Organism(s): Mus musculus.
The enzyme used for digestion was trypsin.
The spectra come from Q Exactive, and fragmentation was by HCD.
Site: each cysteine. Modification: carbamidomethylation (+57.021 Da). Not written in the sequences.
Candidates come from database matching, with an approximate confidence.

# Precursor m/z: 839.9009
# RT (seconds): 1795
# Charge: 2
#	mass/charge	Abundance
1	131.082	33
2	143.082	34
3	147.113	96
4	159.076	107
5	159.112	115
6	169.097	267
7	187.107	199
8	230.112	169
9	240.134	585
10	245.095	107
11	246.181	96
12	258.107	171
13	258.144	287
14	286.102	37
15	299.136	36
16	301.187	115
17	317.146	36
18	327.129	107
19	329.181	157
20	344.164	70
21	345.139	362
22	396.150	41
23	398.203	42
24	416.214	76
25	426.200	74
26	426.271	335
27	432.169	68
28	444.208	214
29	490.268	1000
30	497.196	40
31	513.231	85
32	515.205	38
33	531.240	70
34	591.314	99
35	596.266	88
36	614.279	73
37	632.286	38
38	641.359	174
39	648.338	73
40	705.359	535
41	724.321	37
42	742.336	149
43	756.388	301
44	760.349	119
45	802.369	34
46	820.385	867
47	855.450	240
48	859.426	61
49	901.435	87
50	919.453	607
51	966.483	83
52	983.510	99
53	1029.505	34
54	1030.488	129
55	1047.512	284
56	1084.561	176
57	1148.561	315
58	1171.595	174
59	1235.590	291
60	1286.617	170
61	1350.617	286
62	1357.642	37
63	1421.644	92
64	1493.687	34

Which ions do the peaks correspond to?
y1 at 147.113, y2 at 246.181, y4 at 490.268, y5 at 591.314, y6 at 648.338, y7 at 705.359, y8 at 820.385, y9 at 919.453, y10 at 1047.512, y11 at 1148.561, y12 at 1235.590, y13 at 1350.617, y14 at 1421.644, b2 at 187.107, b3 at 258.144, b4 at 329.181, b5 at 444.208, b6 at 531.240, b7 at 632.286, b8 at 760.349, y4-CH4SO at 426.271, y7-CH4SO at 641.359, y8-CH4SO at 756.388, y8-H2O at 802.369, y9-CH4SO at 855.450, y9-H2O at 901.435, y10-CH4SO at 983.510, y10-H2O at 1029.505, y10-NH3 at 1030.488, y11-CH4SO at 1084.561, y12-CH4SO at 1171.595, y13-CH4SO at 1286.617, b2-H2O at 169.097, b3-H2O at 240.134, b5-H2O at 426.200, b6-H2O at 513.231, b7-H2O at 614.279, b8-H2O at 742.336, a2 at 159.112, a4 at 301.187, a5 at 416.214, SA-CO internal at 131.082, AA internal at 143.082, SA internal at 159.076, TQ internal at 230.112, PM(ox) internal at 245.095, AAD internal at 258.107, STQ-H2O internal at 299.136, STQ internal at 317.146, PM(ox)V internal at 344.164, SAAD internal at 345.139, DSTQ internal at 432.169

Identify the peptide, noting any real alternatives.
VSAADSTQVDGGTPM(ox)VK
Estimated confidence: 0.99

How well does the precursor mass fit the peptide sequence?
theoretical_mz=839.9013; error=-0.4 ppm.

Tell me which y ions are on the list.
y1, y2, y4, y5, y6, y7, y8, y9, y10, y11, y12, y13 and y14.